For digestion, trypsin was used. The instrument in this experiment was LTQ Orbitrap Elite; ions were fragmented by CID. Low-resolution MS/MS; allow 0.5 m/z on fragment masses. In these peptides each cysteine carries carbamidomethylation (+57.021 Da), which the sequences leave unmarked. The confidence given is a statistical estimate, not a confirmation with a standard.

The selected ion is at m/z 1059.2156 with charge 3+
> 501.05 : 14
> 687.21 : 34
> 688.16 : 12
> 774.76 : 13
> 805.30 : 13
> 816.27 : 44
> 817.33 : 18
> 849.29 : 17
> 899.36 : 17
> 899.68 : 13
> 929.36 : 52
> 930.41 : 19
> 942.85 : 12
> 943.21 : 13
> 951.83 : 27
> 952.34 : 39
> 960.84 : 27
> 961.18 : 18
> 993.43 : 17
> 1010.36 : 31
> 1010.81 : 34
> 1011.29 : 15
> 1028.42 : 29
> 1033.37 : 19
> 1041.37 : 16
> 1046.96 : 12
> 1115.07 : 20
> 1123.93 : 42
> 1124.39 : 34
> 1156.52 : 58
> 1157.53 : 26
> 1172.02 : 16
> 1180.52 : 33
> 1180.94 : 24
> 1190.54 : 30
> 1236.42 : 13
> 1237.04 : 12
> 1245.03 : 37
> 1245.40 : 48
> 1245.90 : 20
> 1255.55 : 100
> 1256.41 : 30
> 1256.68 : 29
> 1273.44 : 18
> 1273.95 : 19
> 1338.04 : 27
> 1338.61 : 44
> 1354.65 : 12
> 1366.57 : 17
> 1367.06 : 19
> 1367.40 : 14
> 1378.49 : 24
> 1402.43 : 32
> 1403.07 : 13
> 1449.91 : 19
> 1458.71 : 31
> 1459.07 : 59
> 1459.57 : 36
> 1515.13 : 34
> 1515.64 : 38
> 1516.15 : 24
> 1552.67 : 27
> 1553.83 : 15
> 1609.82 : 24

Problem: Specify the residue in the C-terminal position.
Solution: Lysine, written K.

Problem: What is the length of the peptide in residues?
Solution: Peptide length = 30 residues.

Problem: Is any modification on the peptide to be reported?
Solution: No, none to report.

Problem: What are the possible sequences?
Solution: DRPFFGELVEGMTSGPTVVQVLEGEGAILK, confident

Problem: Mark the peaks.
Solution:
| m/z | ion |
|---|---|
| 501.05 | y5 |
| 687.21 | y7 |
| 688.16 | y7 isotope |
| 805.30 | y16 2+ |
| 816.27 | y8 |
| 817.33 | y8 isotope |
| 849.29 | b7 or y17 2+ |
| 899.36 | y18 2+ |
| 929.36 | y9 |
| 930.41 | y9 isotope |
| 951.83 | b18-H2O 2+ |
| 960.84 | b18 2+ |
| 993.43 | y20 2+ |
| 1010.81 | b19 2+ |
| 1028.42 | y10 |
| 1033.37 | a9 |
| 1115.07 | b21-H2O 2+ |
| 1123.93 | b21 2+ |
| 1156.52 | y11 |
| 1157.53 | y11 isotope |
| 1180.52 | b22 2+ |
| 1190.54 | b10 |
| 1236.42 | b23-NH3 2+ or b23-H2O 2+ |
| 1245.40 | b23 2+ |
| 1255.55 | y12 |
| 1256.41 | y12 isotope |
| 1273.95 | b24 2+ |
| 1338.61 | b25 2+ |
| 1354.65 | y13 |
| 1367.06 | b26 2+ |
| 1378.49 | b12 |
| 1402.43 | b27 2+ |
| 1459.07 | b28 2+ |
| 1515.64 | b29 2+ |
| 1552.67 | y15 |
| 1553.83 | y15 isotope |
| 1609.82 | y16 |

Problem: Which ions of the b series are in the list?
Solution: b10, b12, b18, b19, b21, b22, b23, b24, b25, b26, b27, b28 and b29.

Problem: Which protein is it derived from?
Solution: Nucleoside diphosphate kinase (ndk, B5ZWZ6, Rhizobium leguminosarum), residues 56 to 85.

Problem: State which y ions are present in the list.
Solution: y5, y7, y8, y9, y10, y11, y12, y13, y15, y16, y18 and y20.

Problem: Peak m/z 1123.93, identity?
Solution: Identity of m/z 1123.93: b21 2+ - the first 21 residues (DRPFFGELVEGMTSGPTVVQV), charge 2+.